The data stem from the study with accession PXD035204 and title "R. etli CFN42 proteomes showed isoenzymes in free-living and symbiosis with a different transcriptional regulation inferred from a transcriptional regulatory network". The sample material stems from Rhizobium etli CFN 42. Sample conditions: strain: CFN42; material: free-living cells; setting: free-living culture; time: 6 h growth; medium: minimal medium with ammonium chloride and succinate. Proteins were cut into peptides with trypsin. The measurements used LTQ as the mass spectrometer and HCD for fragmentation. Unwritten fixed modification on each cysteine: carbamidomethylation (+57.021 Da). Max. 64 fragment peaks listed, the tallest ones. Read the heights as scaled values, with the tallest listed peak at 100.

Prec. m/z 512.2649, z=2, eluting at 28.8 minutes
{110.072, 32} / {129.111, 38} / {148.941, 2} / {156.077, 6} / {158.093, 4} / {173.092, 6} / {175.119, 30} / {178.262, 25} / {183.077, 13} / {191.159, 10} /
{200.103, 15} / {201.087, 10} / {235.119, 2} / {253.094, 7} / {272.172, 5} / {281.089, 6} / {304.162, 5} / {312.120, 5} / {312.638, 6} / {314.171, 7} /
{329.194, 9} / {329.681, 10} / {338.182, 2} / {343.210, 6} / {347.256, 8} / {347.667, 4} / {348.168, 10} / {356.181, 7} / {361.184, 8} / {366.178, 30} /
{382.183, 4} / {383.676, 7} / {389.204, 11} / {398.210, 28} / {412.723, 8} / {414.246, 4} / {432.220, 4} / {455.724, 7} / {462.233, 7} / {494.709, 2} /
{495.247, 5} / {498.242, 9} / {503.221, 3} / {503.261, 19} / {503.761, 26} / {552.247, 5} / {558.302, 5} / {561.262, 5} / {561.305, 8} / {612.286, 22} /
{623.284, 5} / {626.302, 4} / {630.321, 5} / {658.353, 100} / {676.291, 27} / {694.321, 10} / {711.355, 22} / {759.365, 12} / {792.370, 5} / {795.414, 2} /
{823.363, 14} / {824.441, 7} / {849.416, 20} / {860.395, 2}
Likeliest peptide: IDHPVTGER [99%]
Formula: C43H70N14O15
Calculated mass: 1022.5145 Da
Precursor error: +0.7 ppm
Intensity explained: 46%
Cleavages seen: 8 of 8
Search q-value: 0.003
Source protein: DNA-directed RNA polymerase subunit beta' (rpoC, Q2K9M3)
Position in protein: 845-853
Organism: Rhizobium etli
Stretches of unproven order: none
Annotation:
ion	m/z
y1	175.119
y2	304.162
y3	361.184
y4	462.233
y5	561.305
y6	658.353
y6^2+	329.681
y7	795.414
y7^2+	398.210
y8^2+	455.724
b3	366.178
b8	849.416
y1-NH3	158.093
y7-H2O^2+	389.204
b3-H2O	348.168
a3	338.182
precursor-H2O^2+	503.261
internal HP	235.119
internal DH	253.094
immonium H	110.072